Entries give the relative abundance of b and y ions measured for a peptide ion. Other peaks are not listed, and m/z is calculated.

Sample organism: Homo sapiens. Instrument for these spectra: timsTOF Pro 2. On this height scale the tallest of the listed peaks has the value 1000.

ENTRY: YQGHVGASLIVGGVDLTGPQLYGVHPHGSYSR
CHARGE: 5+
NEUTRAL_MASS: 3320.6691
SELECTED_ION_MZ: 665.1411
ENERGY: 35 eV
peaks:
mz = 321.653; y = 47; assignment = b6++
mz = 402.193; y = 630; assignment = y7++
mz = 425.214; y = 219; assignment = y3
mz = 457.230; y = 219; assignment = b9++
mz = 470.723; y = 708; assignment = y8++
mz = 486.210; y = 427; assignment = b4
mz = 512.246; y = 359; assignment = y4
mz = 513.772; y = 302; assignment = b10++
mz = 520.257; y = 391; assignment = y9++
mz = 548.768; y = 562; assignment = y10++
mz = 563.306; y = 703; assignment = b11++
mz = 569.268; y = 724; assignment = y5
mz = 585.278; y = 922; assignment = b5
mz = 591.817; y = 448; assignment = b12++
mz = 620.328; y = 547; assignment = b13++
mz = 630.299; y = 344; assignment = y11++
mz = 642.299; y = 385; assignment = b6
mz = 686.841; y = 932; assignment = y12++
mz = 706.327; y = 302; assignment = y6
mz = 713.337; y = 333; assignment = b7
mz = 727.375; y = 500; assignment = b15++
mz = 750.871; y = 625; assignment = y13++
mz = 783.917; y = 349; assignment = b16++
mz = 799.397; y = 484; assignment = y14++
mz = 800.369; y = 521; assignment = b8
mz = 803.379; y = 781; assignment = y7
mz = 827.908; y = 1000; assignment = y15++
mz = 878.432; y = 255; assignment = y16++
mz = 913.453; y = 984; assignment = b9
mz = 934.974; y = 552; assignment = y17++
mz = 940.438; y = 938; assignment = y8
mz = 992.487; y = 526; assignment = y18++
mz = 1026.537; y = 417; assignment = b10
mz = 1039.507; y = 281; assignment = y9
mz = 1042.021; y = 464; assignment = y19++
mz = 1096.528; y = 443; assignment = y10
mz = 1099.043; y = 266; assignment = y21++
mz = 1239.648; y = 198; assignment = b13
mz = 1259.592; y = 203; assignment = y11
mz = 1372.676; y = 172; assignment = y12

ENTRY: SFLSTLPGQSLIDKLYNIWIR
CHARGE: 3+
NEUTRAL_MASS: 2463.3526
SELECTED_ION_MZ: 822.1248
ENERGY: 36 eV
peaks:
mz = 235.108; y = 369; assignment = b2
mz = 348.192; y = 303; assignment = b3
mz = 435.224; y = 565; assignment = b4
mz = 536.271; y = 510; assignment = b5
mz = 587.366; y = 313; assignment = y4
mz = 610.843; y = 490; assignment = y9++
mz = 649.356; y = 131; assignment = b6
mz = 667.385; y = 344; assignment = y10++
mz = 744.409; y = 646; assignment = b14++
mz = 767.443; y = 465; assignment = y12++
mz = 859.983; y = 323; assignment = y14++
mz = 864.473; y = 101; assignment = y6
mz = 882.483; y = 227; assignment = b16++
mz = 908.509; y = 1000; assignment = y15++
mz = 931.488; y = 111; assignment = b9
mz = 965.051; y = 374; assignment = y16++
mz = 1015.575; y = 773; assignment = y17++
mz = 1018.520; y = 293; assignment = b10
mz = 1059.091; y = 646; assignment = y18++
mz = 1105.652; y = 283; assignment = y8
mz = 1115.633; y = 505; assignment = y19++

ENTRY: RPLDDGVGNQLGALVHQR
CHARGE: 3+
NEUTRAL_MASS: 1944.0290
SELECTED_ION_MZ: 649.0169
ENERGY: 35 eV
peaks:
mz = 254.161; y = 365; assignment = b2
mz = 303.178; y = 246; assignment = y2
mz = 326.698; y = 462; assignment = y5++
mz = 362.217; y = 602; assignment = y6++
mz = 367.245; y = 381; assignment = b3
mz = 377.198; y = 373; assignment = b7++
mz = 390.727; y = 385; assignment = y7++
mz = 405.709; y = 487; assignment = b8++
mz = 440.236; y = 411; assignment = y3
mz = 447.269; y = 411; assignment = y8++
mz = 462.730; y = 369; assignment = b9++
mz = 482.272; y = 780; assignment = b4
mz = 511.299; y = 445; assignment = y9++
mz = 526.760; y = 962; assignment = b10++
mz = 539.305; y = 525; assignment = y4
mz = 583.302; y = 398; assignment = b11++
mz = 596.831; y = 449; assignment = y11++
mz = 597.299; y = 76; assignment = b5
mz = 611.812; y = 708; assignment = b12++
mz = 647.331; y = 437; assignment = b13++
mz = 652.389; y = 563; assignment = y5
mz = 654.321; y = 813; assignment = b6
mz = 674.876; y = 458; assignment = y13++
mz = 703.873; y = 309; assignment = b14++
mz = 723.426; y = 360; assignment = y6
mz = 732.389; y = 322; assignment = y14++
mz = 753.389; y = 682; assignment = b7
mz = 753.407; y = 737; assignment = b15++
mz = 780.448; y = 890; assignment = y7
mz = 810.410; y = 636; assignment = b8
mz = 821.937; y = 470; assignment = b16++
mz = 885.966; y = 259; assignment = b17++
mz = 893.532; y = 805; assignment = y8
mz = 894.971; y = 593; assignment = y17++
mz = 924.453; y = 1000; assignment = b9
mz = 1021.590; y = 174; assignment = y9
mz = 1052.512; y = 157; assignment = b10
mz = 1135.633; y = 237; assignment = y10
mz = 1165.596; y = 136; assignment = b11
mz = 1192.655; y = 157; assignment = y11
mz = 1222.617; y = 157; assignment = b12
mz = 1406.739; y = 148; assignment = b14
mz = 1505.807; y = 225; assignment = b15

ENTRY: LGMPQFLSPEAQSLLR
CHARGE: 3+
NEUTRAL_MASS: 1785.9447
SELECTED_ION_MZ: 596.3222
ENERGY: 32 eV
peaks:
mz = 288.203; y = 270; assignment = y2
mz = 457.259; y = 581; assignment = y8++
mz = 500.775; y = 534; assignment = y9++
mz = 616.378; y = 263; assignment = y5
mz = 674.333; y = 196; assignment = b6
mz = 687.415; y = 1000; assignment = y6
mz = 743.407; y = 683; assignment = y13++
mz = 816.457; y = 331; assignment = y7
mz = 874.449; y = 406; assignment = b8
mz = 913.510; y = 318; assignment = y8
mz = 1000.542; y = 432; assignment = y9

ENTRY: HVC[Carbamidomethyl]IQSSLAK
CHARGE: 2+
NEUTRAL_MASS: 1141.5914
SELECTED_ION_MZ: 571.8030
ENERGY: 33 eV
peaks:
mz = 331.234; y = 1000; assignment = y3
mz = 746.441; y = 670; assignment = y7
mz = 812.372; y = 205; assignment = b7
mz = 906.471; y = 955; assignment = y8
mz = 996.493; y = 500; assignment = b9
mz = 1005.540; y = 318; assignment = y9

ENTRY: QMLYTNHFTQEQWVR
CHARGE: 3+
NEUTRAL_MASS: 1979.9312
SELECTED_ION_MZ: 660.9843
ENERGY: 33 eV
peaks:
mz = 260.106; y = 364; assignment = b2
mz = 373.190; y = 383; assignment = b3
mz = 444.705; y = 599; assignment = b7++
mz = 460.267; y = 438; assignment = y3
mz = 518.239; y = 290; assignment = b8++
mz = 588.325; y = 401; assignment = y4
mz = 615.804; y = 611; assignment = y9++
mz = 672.826; y = 1000; assignment = y10++
mz = 717.368; y = 302; assignment = y5
mz = 723.350; y = 778; assignment = y11++
mz = 804.881; y = 605; assignment = y12++
mz = 845.426; y = 432; assignment = y6
mz = 861.423; y = 68; assignment = y13++
mz = 926.944; y = 395; assignment = y14++
mz = 946.474; y = 525; assignment = y7
mz = 1093.542; y = 370; assignment = y8
mz = 1230.601; y = 247; assignment = y9
mz = 1344.644; y = 216; assignment = y10

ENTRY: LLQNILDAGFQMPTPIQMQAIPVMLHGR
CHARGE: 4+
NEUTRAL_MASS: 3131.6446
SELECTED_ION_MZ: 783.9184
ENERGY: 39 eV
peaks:
mz = 369.199; y = 359; assignment = y3
mz = 405.226; y = 304; assignment = y7++
mz = 469.277; y = 265; assignment = b4
mz = 482.283; y = 271; assignment = y4
mz = 582.361; y = 486; assignment = b5
mz = 613.324; y = 481; assignment = y5
mz = 690.866; y = 646; assignment = y12++
mz = 695.445; y = 585; assignment = b6
mz = 712.392; y = 420; assignment = y6
mz = 795.934; y = 492; assignment = y14++
mz = 809.445; y = 1000; assignment = y7
mz = 810.472; y = 431; assignment = b7
mz = 846.458; y = 464; assignment = y15++
mz = 881.509; y = 232; assignment = b8
mz = 894.984; y = 768; assignment = y16++
mz = 922.529; y = 271; assignment = y8
mz = 938.531; y = 464; assignment = b9
mz = 960.504; y = 525; assignment = y17++
mz = 993.566; y = 398; assignment = y9
mz = 1024.534; y = 398; assignment = y18++
mz = 1085.599; y = 282; assignment = b10
mz = 1121.625; y = 304; assignment = y10
mz = 1213.658; y = 332; assignment = b11
mz = 1252.665; y = 260; assignment = y11
mz = 1344.698; y = 215; assignment = b12
mz = 1380.724; y = 50; assignment = y12

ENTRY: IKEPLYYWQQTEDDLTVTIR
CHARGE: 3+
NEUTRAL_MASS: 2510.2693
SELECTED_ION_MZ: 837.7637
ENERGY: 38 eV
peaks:
mz = 242.186; y = 46; assignment = b2
mz = 371.229; y = 424; assignment = b3
mz = 389.251; y = 500; assignment = y3
mz = 488.319; y = 679; assignment = y4
mz = 547.289; y = 46; assignment = b8++
mz = 581.366; y = 510; assignment = b5
mz = 581.801; y = 602; assignment = y10++
mz = 589.367; y = 796; assignment = y5
mz = 611.319; y = 883; assignment = b9++
mz = 645.830; y = 469; assignment = y11++
mz = 675.348; y = 495; assignment = b10++
mz = 702.451; y = 1000; assignment = y6
mz = 709.860; y = 633; assignment = y12++
mz = 725.872; y = 398; assignment = b11++
mz = 744.429; y = 383; assignment = b6
mz = 790.393; y = 510; assignment = b12++
mz = 802.899; y = 286; assignment = y13++
mz = 817.478; y = 311; assignment = y7
mz = 847.907; y = 377; assignment = b13++
mz = 884.431; y = 403; assignment = y14++
mz = 905.420; y = 316; assignment = b14++
mz = 907.492; y = 485; assignment = b7
mz = 932.505; y = 903; assignment = y8
mz = 961.962; y = 418; assignment = b15++
mz = 965.963; y = 367; assignment = y15++
mz = 1061.547; y = 505; assignment = y9
mz = 1062.020; y = 592; assignment = b17++
mz = 1071.031; y = 531; assignment = y17++
mz = 1093.572; y = 255; assignment = b8
mz = 1112.544; y = 326; assignment = b18++
mz = 1135.552; y = 388; assignment = y18++
mz = 1162.595; y = 326; assignment = y10
mz = 1221.630; y = 296; assignment = b9
mz = 1290.654; y = 347; assignment = y11
mz = 1349.689; y = 117; assignment = b10
mz = 1418.712; y = 357; assignment = y12
mz = 1450.737; y = 102; assignment = b11
mz = 1604.792; y = 235; assignment = y13